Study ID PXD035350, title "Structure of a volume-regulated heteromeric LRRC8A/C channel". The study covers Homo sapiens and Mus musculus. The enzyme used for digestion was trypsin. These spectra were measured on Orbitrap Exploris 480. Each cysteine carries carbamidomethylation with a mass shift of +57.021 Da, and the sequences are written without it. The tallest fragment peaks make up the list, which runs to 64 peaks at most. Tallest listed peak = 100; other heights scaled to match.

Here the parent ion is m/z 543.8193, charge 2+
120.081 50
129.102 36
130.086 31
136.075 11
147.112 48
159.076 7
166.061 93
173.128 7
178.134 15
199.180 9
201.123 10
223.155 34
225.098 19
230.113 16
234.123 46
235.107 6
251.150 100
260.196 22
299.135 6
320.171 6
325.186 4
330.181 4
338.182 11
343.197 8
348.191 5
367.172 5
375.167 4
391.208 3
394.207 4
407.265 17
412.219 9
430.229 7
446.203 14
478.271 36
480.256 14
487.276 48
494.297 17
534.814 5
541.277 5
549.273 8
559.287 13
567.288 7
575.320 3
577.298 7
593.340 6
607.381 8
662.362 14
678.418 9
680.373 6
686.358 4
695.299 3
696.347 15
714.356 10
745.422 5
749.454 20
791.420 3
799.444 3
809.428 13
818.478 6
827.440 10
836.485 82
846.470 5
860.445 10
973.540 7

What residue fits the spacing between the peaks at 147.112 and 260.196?
Difference 113.084, in line with leucine or isoleucine (L/I) (residue mass 113.084).

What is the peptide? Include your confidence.
- IHSAALSFLK (confidence 0.99)

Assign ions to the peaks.
b2 251.150 | y8 836.485 | immonium F 120.081 | y1 147.112 | y9++ 487.276 | y9-H2O++ 478.271 | y1-H2O 129.102 | a2 223.155 | y1-NH3 130.086 | y2 260.196 | y7 749.454 | HS internal 225.098 | y3 407.265 | y4 494.297 | SAA internal 230.113 | b5 480.256 | b7-H2O 662.362 | b8-H2O 809.428 | b3 338.182 | b8 827.440 | LS internal 201.123 | y6 678.418 | SAAL internal 343.197 | y5 607.381 | SA internal 159.076 | LS-CO internal 173.128 | y9 973.540 | y8-H2O 818.478 | b6 593.340 | b3-H2O 320.171 | b7 680.373 | SF internal 235.107 | parent-H2O++ 534.814 | LSF internal 348.191 | HSAA internal 367.172 | LSF-H2O internal 330.181 | b4-H2O 391.208 | a8 799.444